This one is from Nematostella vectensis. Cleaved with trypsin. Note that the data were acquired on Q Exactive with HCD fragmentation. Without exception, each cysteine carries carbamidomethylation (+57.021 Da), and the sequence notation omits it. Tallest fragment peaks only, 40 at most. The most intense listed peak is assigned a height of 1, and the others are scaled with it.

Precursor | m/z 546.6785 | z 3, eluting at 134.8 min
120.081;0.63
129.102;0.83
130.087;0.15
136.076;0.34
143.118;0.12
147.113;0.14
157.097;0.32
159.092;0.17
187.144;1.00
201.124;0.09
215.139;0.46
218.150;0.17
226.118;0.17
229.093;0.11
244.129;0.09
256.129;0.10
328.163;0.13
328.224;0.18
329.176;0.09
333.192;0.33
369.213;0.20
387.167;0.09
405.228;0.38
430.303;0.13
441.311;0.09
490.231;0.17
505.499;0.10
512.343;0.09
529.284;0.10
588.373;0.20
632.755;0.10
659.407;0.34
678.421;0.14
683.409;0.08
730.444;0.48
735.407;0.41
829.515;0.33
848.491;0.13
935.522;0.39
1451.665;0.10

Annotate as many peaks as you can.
{"129.10": "y1-H2O", "130.09": "y1-NH3", "147.11": "y1", "187.14": "a2", "201.12": "y2-NH3", "215.14": "b2", "218.15": "y2", "256.13": "internal-PSA", "328.22": "b3", "369.21": "internal-LPSA", "430.30": "y4", "441.31": "b4", "588.37": "y6", "659.41": "y7", "678.42": "b7-H2O", "730.44": "y8", "829.52": "y9"}

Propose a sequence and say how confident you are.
{"TLLLPSAIVAASAVIAK": "99%"}

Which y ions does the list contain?
y1, y2, y4, y6, y7, y8 and y9.

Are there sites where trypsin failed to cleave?
No site was missed.